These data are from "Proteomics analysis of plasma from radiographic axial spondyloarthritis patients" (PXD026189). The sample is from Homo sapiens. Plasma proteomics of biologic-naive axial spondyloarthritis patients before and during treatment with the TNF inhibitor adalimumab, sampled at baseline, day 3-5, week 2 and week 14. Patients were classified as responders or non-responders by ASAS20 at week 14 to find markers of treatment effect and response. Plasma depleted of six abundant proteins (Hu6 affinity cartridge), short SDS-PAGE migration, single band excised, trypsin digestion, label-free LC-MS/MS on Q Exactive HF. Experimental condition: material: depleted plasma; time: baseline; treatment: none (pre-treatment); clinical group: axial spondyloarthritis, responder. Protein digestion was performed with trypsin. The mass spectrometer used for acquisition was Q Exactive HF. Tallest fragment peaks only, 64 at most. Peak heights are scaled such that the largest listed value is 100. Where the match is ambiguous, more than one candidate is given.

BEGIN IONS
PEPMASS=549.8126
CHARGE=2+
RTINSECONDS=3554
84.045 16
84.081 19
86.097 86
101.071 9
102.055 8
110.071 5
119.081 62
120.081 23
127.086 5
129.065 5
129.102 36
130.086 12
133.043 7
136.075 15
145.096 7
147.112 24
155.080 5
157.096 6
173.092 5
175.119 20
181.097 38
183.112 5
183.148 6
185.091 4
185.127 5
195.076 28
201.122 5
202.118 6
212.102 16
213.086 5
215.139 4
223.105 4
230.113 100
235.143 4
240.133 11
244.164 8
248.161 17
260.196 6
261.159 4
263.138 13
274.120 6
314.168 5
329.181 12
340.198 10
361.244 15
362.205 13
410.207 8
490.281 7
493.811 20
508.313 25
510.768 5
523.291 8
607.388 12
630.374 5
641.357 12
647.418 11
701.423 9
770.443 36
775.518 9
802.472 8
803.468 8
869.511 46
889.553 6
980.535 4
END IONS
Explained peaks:
y1 +K: 147.112
y2 +T: 248.161
y3 +L: 361.244
y4 +F: 508.313
y6 +YV: 770.443
y7 +V: 869.511
b2 +TQ: 230.113
b3 +V: 329.181
y1-H2O: 129.102
y1-NH3: 130.086
y8-NH3: 980.535
y8-H2O(2+): 490.281
b2-H2O: 212.102
b2-NH3: 213.086
a2: 202.118
int. LT: 215.139
int. VY-CO: 235.143
int. FL: 261.159
int. VY: 263.138
int. VYV: 362.205
int. YVF: 410.207
int. YVFL: 523.291
imm Q-NH3: 84.045
imm K-NH3: 84.081
imm L/I: 86.097
imm Q: 101.071
imm F: 120.081
imm Y: 136.075
Possible peptides: {"TQVYVFLTK": 0.99}
Precursor mass error: -1.3 ppm | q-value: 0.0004 | From protein: Hemopexin (HPX, P02790) | Location: 324-332 | Precursor neutral mass: 1097.611 Da | Specificity: one end was not made by the enzyme